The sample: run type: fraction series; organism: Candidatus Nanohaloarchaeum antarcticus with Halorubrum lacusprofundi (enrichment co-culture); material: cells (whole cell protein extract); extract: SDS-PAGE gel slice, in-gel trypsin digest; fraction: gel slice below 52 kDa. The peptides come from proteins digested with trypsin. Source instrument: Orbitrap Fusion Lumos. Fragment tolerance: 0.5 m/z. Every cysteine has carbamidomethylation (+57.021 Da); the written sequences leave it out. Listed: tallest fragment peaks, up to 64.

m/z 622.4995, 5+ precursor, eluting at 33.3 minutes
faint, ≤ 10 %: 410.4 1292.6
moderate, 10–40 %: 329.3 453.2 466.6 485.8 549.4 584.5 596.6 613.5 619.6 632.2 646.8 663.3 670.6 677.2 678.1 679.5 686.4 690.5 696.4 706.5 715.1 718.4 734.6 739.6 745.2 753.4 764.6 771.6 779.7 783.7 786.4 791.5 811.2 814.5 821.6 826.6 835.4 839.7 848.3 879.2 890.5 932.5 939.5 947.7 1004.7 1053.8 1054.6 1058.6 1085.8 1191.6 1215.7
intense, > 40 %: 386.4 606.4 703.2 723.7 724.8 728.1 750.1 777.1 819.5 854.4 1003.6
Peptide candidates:
- LSDRFAELAPDHDVIHTHDWFGYGPGR, probability 0.99
PTMs: none | Theoretical neutral mass: 3107.4638 Da | Intensity explained: 45% | Measured neutral mass: 3107.461 Da | Residues the ladder does not order: L1-A6, P10-D11, V14-H16, P25-R27
Interpreted peaks: 329.3 [y3], 386.4 [y4], 410.4 [b7 2+], 549.4 [y5], 606.4 [y6], 632.2 [y16 3+], 677.2 [b12 2+], 690.5 [b6], 734.6 [b13 2+], 753.4 [y7], 786.4 [b20 3+], 791.5 [a7], 819.5 [b7], 821.6 [y14 2+], 854.4 [b22 3+], 879.2 [y15 2+], 932.5 [b8], 939.5 [y8], 947.7 [y16 2+], 1003.6 [b9], 1004.7 [b9 13C], 1053.8 [y18 2+], 1054.6 [y9], 1085.8 [b19 2+], 1191.6 [y10], 1215.7 [b11], 1292.6 [y11]